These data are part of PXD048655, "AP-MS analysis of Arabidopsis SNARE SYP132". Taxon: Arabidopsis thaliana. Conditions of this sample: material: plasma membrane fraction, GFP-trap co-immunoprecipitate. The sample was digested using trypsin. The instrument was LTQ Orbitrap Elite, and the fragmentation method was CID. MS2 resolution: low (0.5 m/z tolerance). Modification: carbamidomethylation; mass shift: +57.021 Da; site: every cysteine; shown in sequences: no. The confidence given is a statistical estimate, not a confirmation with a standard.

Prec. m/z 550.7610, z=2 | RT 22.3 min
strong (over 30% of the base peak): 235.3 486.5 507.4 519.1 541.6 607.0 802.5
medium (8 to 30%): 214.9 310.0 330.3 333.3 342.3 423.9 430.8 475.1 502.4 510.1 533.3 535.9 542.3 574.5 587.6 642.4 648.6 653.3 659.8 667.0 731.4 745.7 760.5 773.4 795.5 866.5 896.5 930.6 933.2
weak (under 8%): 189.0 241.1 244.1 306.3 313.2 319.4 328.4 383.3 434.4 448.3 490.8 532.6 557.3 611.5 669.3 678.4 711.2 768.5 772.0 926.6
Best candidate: PHAM(ox)ESVTGR
Confidence: 0.99
PTMs: oxidation on M4; Molecular formula: C44H73N15O16S; Monoisotopic mass: 1099.5080 Da; Matched intensity: 34%; Cleavages seen: 7 of 9; Neutral mass: 1099.507 Da; Specificity: one end was not made by the enzyme; Order not fixed by the main ion series: P1-H2, T8-G9
What each peak is: 333.3 = y3 +TGR; 519.1 = y5 +SV; 648.6 = y6 +E; 795.5 = y7 +M(ox); 866.5 = y8 +A; 235.3 = b2 +PH; 306.3 = b3 +A; 669.3 = b6 +M(ox)ES; 768.5 = b7 +V; 926.6 = b9 +TG; 502.4 = y9^2 or y5-17; 541.6 = p-18^2